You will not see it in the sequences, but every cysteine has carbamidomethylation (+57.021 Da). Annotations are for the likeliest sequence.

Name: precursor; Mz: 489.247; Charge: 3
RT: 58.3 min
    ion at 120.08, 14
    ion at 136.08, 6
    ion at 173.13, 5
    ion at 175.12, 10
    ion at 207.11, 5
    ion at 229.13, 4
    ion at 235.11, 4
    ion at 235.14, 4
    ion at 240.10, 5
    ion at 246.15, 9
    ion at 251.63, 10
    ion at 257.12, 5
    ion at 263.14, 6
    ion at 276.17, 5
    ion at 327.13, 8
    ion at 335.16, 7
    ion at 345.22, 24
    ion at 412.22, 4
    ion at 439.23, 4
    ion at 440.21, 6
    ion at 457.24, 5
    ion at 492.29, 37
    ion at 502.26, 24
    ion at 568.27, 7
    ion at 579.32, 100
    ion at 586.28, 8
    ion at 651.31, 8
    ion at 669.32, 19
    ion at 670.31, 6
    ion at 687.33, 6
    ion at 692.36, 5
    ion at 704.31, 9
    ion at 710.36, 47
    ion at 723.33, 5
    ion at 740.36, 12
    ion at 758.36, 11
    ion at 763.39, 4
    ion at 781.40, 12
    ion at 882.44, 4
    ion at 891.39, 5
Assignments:
* 175.12 = y1
* 276.17 = y2
* 502.26 = y4
* 251.63 = y4 2+
* 704.31 = y6
* 263.14 = b2
* 235.14 = a2
* 136.08 = imm. Y
Putative peptide: VYVWTLSDPETR - fair, 80%

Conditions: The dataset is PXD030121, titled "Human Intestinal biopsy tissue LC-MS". Sampled organism(s): Homo sapiens. Experimental condition: material: colon biopsy tissue; clinical group: severe ulcerative colitis; treatment: none (no infliximab history). The digestion used trypsin. Instrument used: Orbitrap Exploris 480. Fragmentation used: HCD.